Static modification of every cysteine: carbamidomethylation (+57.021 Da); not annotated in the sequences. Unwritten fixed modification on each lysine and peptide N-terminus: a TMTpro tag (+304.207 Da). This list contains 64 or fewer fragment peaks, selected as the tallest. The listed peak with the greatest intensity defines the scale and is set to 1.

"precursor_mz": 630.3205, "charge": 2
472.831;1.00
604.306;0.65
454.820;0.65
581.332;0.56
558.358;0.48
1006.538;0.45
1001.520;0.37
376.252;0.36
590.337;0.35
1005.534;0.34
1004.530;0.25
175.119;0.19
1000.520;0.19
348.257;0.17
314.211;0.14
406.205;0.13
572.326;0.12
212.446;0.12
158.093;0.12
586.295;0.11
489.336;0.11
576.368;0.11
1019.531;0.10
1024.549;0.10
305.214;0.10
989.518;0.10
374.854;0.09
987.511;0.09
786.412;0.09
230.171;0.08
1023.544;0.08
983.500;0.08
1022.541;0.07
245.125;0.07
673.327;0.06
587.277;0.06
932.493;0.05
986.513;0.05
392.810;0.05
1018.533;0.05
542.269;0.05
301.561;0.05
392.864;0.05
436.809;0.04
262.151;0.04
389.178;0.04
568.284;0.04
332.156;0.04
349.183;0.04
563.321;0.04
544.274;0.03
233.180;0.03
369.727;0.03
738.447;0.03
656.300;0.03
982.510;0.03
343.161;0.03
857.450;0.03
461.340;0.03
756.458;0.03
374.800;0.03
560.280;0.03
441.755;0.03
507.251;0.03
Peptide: ALS(ph)PTGSSR 0.99
PTMs: phosphorylation on S3 | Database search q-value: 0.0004 | From protein: Protein unc-13 homolog A (Unc13a, Q4KUS2) | Precursor neutral mass: 1258.626 Da
Ion assignments:
y1-NH3 158.09
y1 175.12
y2-NH3 245.13
y2 262.15
cleaved tag 305.21
y3-NH3 332.16
PTGS internal 343.16
a1 348.26
y3 349.18
b1 376.25
y4-NH3 389.18
y4 406.21
a2 461.34
b2 489.34
y5 507.25
b3-H3PO4 558.36
parent-H3PO4 2+ 581.33
y6-H2O 586.30
y6-NH3 587.28
y6 604.31
y7-H3PO4 673.33
b5-H3PO4 756.46
y8-H3PO4 786.41

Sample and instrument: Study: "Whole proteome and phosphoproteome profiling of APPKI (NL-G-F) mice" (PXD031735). Species sampled: Mus musculus. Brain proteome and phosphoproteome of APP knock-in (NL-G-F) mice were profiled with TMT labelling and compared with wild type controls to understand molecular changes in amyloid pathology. Peptides were generated by digestion with trypsin. Mass spectrometer Q Exactive HF, fragmentation HCD.